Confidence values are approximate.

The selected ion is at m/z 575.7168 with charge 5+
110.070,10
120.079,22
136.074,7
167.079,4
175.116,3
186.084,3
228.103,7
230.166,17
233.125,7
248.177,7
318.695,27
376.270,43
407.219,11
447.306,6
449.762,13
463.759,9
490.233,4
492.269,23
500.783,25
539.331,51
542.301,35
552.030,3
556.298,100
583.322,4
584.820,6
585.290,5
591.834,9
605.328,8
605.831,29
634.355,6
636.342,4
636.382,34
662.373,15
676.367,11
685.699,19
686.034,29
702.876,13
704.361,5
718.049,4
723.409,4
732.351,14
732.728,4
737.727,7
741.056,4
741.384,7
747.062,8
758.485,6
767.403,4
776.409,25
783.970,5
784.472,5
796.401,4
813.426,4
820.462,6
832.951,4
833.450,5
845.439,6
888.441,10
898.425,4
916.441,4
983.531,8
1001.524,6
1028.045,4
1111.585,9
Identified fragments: 376.270 [y1], 539.331 [y2], 636.382 [y3], 318.695 [y3++], 723.409 [y4], 820.462 [y5], 702.876 [y10++], 776.409 [y11++], 832.951 [y12++], 813.426 [b5], 407.219 [b5++], 463.759 [b6++], 983.531 [b7], 492.269 [b7++], 1111.585 [b8], 556.298 [b8++], 605.831 [b9++], 662.373 [b10++], 1028.045 [b16++], 685.699 [b16+++], 718.049 [b17+++], 747.062 [b18+++], 767.403 [y11-H2O++], 796.401 [b5-NH3], 186.084 [int(GQ)], 490.233 [int(FGER)], 120.079 [immonium F], 136.074 [immonium Y], 230.166 [cleaved tag], 686.034 [b16+++ M+1], 833.450 [y12++ M+1]
Candidates, best first:
#1 [TMT6plex]-RPSENLGQVLFGERIEPSPYK[TMT6plex] [99%]
Mods: a TMT 6/10/11-plex tag on the N-terminus and a TMT 6/10/11-plex tag on K21 | Precursor mass error: -11.4 ppm | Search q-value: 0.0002 | Measured neutral mass: 2873.548 Da

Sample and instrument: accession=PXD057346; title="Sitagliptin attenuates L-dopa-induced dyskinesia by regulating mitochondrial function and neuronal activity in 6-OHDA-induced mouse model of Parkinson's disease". Derived from Mus musculus. Experimental condition: run type: fraction series; material: striatum; mixed conditions: vehicle + L-dopa and sitagliptin + L-dopa; fraction: fraction 11. The digesting enzyme was trypsin. MS2 spectra: HCD, acquired on Orbitrap Exploris 240.